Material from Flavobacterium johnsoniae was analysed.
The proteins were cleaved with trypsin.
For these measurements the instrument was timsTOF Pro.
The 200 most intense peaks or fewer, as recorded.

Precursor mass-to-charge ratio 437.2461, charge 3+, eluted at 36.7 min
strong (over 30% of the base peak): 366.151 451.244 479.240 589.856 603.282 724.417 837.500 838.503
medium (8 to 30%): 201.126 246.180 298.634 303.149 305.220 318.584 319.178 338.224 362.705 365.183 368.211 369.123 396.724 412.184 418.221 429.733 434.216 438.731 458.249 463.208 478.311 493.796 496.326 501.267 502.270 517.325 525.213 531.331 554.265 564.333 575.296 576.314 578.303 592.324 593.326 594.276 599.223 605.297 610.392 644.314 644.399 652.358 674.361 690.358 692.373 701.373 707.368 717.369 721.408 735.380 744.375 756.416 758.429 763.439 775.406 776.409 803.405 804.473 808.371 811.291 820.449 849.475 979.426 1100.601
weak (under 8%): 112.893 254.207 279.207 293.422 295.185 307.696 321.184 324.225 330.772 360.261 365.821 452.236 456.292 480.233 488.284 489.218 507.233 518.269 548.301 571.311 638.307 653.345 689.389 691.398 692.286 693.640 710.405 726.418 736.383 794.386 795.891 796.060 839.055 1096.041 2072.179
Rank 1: MIDILNNHIVK, 0.85
Modified residues: none; Chemical formula: C58H100N16O16S; Theoretical neutral mass: 1308.7224 Da; Precursor mass error: -4.5 ppm; Intensity explained: 20%; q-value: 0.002; Protein match: AAA ATPase (Fjoh_4877, A5FA88); Order not fixed by the main ion series: I2-I4, H8-I9, V10-K11
Ion assignments: y2 at 246.180 | y6 2+ at 362.705 | y4 at 496.326 | y10 2+ at 589.856 | y6 at 724.417 | y7 at 837.500 | y7 13C at 838.503